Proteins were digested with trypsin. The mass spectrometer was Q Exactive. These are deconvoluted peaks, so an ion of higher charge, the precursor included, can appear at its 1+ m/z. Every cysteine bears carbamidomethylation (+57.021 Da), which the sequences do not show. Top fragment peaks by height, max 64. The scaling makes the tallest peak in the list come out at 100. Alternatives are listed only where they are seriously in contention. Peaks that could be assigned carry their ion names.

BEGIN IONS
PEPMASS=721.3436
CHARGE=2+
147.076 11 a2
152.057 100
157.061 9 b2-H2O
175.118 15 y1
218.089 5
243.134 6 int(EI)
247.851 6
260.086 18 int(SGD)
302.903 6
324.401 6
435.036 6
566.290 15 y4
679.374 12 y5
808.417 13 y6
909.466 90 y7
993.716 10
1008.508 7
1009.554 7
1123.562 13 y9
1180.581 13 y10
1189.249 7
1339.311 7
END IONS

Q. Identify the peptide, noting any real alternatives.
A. SSSGDVTEIYIDR - 99%

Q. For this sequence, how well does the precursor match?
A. Taking 721.3439 as the calculated m/z, the error equals -0.4 ppm.